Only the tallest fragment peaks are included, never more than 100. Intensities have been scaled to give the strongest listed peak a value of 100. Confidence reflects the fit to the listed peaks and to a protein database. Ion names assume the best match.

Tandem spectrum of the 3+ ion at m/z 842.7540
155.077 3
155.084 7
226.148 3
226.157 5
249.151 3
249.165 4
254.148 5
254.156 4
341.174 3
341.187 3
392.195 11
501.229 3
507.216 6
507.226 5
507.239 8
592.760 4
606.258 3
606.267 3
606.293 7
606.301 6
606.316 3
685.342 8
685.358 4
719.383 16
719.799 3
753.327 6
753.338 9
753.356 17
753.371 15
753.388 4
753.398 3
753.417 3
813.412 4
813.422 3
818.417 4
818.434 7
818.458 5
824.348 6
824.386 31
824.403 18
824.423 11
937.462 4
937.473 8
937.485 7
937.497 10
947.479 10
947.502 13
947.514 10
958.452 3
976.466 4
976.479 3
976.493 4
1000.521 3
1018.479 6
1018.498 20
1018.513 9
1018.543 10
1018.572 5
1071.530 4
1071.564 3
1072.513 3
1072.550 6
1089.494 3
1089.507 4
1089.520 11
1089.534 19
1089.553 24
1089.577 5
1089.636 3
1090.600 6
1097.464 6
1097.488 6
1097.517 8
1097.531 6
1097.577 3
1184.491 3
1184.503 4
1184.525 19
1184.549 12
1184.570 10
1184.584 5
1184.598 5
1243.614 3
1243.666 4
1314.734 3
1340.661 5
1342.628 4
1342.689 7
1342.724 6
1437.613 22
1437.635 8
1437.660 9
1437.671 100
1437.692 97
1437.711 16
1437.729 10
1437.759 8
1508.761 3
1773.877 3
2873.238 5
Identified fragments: 392.20 (y4) | 507.23 (y5 +D) | 753.36 (y7 +FV) | 824.40 (y8 +A) | 937.49 (y9 +L) | 1097.52 (y10 +C(+57.02)) | 1184.55 (y11 +S) | 1437.69 (y14 +PGV) | 606.29 (b6) | 719.38 (b7 +L) | 818.43 (b8 +V) | 947.48 (b9 +E) | 1018.51 (b10 +A) | 1089.55 (b11 +A) | 1243.61 (b13 +PG) | 1342.69 (b14 +V) | 1773.88 (b18) | 1000.52 (b10-H2O) | 1071.53 (b11-H2O) | 1072.51 (b11-NH3) | 254.15 (internal-PGV)
What it could be:
- IYGANSLVEAAPGVSC(+57.02)LAFVDGGMK: 99%
Share of listed intensity explained: 31% | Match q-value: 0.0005

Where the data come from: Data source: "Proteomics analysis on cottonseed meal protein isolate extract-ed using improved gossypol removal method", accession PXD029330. Sample from Gossypium hirsutum. The study developed an alkaline extraction with an acidified ethanol gossypol-removal step to make a cottonseed meal protein isolate fit for human food. Label-free shotgun proteomics compared the isolate before and after gossypol removal, with three biological replicates each. Digestibility fractions from an in vitro pepsin and trypsin/chymotrypsin assay were also profiled. Cleaved with trypsin. Measured on TripleTOF 6600.